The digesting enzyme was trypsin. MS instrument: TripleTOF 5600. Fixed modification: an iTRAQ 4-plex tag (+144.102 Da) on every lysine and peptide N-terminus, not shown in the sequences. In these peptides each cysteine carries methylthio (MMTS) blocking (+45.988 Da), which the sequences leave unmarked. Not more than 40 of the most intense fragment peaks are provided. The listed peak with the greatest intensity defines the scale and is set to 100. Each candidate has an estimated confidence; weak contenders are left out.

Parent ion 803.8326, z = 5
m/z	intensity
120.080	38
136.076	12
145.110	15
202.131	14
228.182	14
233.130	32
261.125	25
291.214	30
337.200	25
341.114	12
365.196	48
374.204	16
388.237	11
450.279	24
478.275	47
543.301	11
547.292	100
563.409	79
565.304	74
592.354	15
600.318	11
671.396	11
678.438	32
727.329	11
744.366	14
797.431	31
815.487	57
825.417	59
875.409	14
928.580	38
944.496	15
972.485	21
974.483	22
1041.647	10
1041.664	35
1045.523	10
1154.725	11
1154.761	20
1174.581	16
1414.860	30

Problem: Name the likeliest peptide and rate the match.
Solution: GYLSPYFVNNQDKMVAELENPYILLHDKK, probability 99%

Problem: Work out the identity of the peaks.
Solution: [(120.080, "imm F"), (136.076, "imm Y"), (145.110, "cleaved tag"), (202.131, "b1"), (261.125, "int. PY"), (291.214, "y1"), (337.200, "a2"), (365.196, "b2"), (374.204, "int. PYI"), (450.279, "a3"), (478.275, "b3"), (547.292, "b4-H2O"), (563.409, "y2"), (565.304, "b4"), (678.438, "y3"), (797.431, "a6"), (815.487, "y4"), (825.417, "b6"), (928.580, "y5"), (944.496, "a7"), (972.485, "b7"), (1041.664, "y6"), (1154.761, "y7"), (1414.860, "y9")]

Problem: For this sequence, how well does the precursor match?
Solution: -3.6 ppm, based on a calculated m/z of 803.8355.

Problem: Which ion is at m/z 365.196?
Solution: m/z 365.196 is due to b2, that is, the first 2 residues (GY), charge 1+.

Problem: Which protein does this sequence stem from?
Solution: Chaperonin GroEL (groEL, B5EN19), residues 198 to 226.

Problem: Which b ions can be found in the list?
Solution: b1, b2, b3, b4, b6 and b7.